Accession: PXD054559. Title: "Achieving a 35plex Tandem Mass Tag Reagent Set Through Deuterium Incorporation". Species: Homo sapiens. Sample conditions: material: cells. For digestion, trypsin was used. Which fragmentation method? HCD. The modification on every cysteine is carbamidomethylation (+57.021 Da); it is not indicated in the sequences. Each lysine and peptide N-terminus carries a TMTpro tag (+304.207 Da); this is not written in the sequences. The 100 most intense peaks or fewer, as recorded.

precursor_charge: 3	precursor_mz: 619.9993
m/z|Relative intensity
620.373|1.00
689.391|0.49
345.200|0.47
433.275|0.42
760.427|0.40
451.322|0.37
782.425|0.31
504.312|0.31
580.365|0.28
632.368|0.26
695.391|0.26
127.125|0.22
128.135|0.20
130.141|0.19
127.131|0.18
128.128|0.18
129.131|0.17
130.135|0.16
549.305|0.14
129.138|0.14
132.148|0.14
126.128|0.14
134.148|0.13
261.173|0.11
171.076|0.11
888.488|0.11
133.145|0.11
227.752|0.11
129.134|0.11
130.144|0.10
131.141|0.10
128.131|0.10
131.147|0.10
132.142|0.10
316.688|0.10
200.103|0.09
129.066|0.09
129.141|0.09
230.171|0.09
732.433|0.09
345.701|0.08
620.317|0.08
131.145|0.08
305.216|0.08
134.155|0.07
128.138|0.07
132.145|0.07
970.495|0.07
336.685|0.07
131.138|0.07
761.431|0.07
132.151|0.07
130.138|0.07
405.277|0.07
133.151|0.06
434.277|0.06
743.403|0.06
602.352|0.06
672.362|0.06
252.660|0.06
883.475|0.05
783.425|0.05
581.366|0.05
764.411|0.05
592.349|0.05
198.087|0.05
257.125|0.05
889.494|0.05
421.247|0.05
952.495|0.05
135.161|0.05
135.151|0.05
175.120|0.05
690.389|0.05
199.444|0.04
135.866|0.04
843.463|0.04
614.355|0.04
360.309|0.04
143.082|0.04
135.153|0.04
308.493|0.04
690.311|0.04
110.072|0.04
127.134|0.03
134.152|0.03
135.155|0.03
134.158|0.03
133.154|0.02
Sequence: QAQGAQSTSDEK
Match probability: 0.99
Formula: C64[13C]14H130N18[15N]4O29; Calculated mass: 1856.9725 Da; Matched intensity: 72%; Cleavages seen: 11 of 11; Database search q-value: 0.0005; Protein match: Phosphatidylinositol 4-phosphate 5-kinase type-1 gamma (PIP5K1C, O60331); Order not fixed by the main ion series: none
Fragment matches: 126.128 = reporter | 127.125 = reporter | 127.131 = reporter | 127.134 = reporter | 128.128 = reporter | 128.131 = reporter | 128.135 = reporter | 128.138 = reporter | 129.066 = internal GA | 129.131 = reporter | 129.134 = reporter | 129.138 = reporter | 129.141 = reporter | 130.135 = reporter | 130.138 = reporter | 130.141 = reporter | 130.144 = reporter | 131.138 = reporter | 131.141 = reporter | 131.145 = reporter | 131.147 = reporter | 132.142 = reporter | 132.145 = reporter | 132.148 = reporter | 132.151 = reporter | 133.145 = reporter | 133.151 = reporter | 133.154 = reporter | 134.148 = reporter | 134.152 = reporter | 134.155 = reporter | 134.158 = reporter | 135.151 = reporter | 135.153 = reporter | 135.155 = reporter | 135.161 = reporter | 200.103 = internal AQ | 257.125 = internal AQG | 305.216 = intact tag | 405.277 = a1 | 433.275 = b1 | 434.277 = b1 isotope | 451.322 = y1 | 504.312 = b2 | 580.365 = y2 | 581.366 = y2 isotope | 614.355 = b3-H2O | 632.368 = b3 | 672.362 = b4-NH3 | 689.391 = b4 | 690.389 = b4 isotope | 695.391 = y3 | 732.433 = a5 | 743.403 = b5-NH3 | 760.427 = b5 | 761.431 = b5 isotope | 764.411 = y4-H2O | 782.425 = y4 | 783.425 = y4 isotope | 883.475 = y5 | 888.488 = b6 | 889.494 = b6 isotope | 952.495 = y6-H2O | 970.495 = y6